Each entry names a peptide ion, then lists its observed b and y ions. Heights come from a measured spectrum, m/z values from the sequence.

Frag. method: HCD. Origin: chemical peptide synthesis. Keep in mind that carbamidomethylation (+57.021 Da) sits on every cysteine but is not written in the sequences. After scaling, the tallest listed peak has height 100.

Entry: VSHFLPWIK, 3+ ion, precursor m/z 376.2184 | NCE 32
147.113 61 y1
187.108 1 b2
260.197 63 y2
272.168 60 y4(2+)
324.167 81 b3
341.190 3 b6(2+)
446.276 41 y3
470.774 11 y7(2+)
471.235 23 b4
514.290 7 y8(2+)
543.329 100 y4
584.319 10 b5
656.413 11 y5
803.481 20 y6

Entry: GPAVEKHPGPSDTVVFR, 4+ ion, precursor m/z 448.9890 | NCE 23
155.081 3 b2
175.119 6 y1
211.132 10 y3(2+)
226.119 4 b3
260.666 2 y4(2+)
322.187 27 y2
325.187 3 b4
391.528 1 b12(3+)
421.256 100 y3
425.211 7 b13(3+)
437.233 1 b9(2+)
520.324 10 y4
529.275 2 b11(2+)
537.783 1 y10(2+)
586.788 26 b12(2+)
606.312 1 y11(2+)
621.372 1 y5
637.312 58 b13(2+)
686.846 12 b14(2+)
719.383 2 b7

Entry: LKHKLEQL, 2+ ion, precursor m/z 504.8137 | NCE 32
132.102 8 y1
242.186 26 b2
260.160 10 y2
375.237 7 b6(2+)
379.245 15 b3
384.224 22 y6(2+)
439.266 30 b7(2+)
448.272 38 y7(2+)
502.287 3 y4
507.340 6 b4
620.424 5 b5
630.382 22 y5
749.467 15 b6
767.441 100 y6
877.525 5 b7
895.536 10 y7

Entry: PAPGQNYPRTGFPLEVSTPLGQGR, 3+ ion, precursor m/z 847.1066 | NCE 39
169.097 35 b2
175.119 20 y1
232.140 10 y2
314.182 12 y6(2+)
323.171 2 b4
360.199 5 y3
408.222 2 y8(2+)
417.220 32 y4
530.305 17 y5
627.357 100 y6
643.817 3 b12(2+)
728.405 21 y7
729.391 12 y14(2+)
813.407 5 b15(2+)
815.437 69 y8
906.492 15 y17(2+)
914.505 40 y9
981.490 2 b9
988.023 5 y18(2+)
1043.548 29 y10
1045.045 8 y19(2+)
1090.560 31 b21(2+)
1109.074 3 y20(2+)
1137.585 15 y21(2+)
1156.632 9 y11
1186.111 22 y22(2+)
1221.630 3 y23(2+)
1253.685 17 y12
1286.628 2 b12
1400.753 2 y13
1558.822 4 y15

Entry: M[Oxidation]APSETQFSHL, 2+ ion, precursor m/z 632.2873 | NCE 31
132.102 4 y1
219.080 42 b2
269.161 21 y2
316.133 4 b3
356.193 14 y3
503.261 16 y4
523.251 71 y9(2+)
558.770 2 y10(2+)
631.320 5 y5
732.367 19 y6
861.410 18 y7
948.442 39 y8
1045.495 100 y9
1116.532 6 y10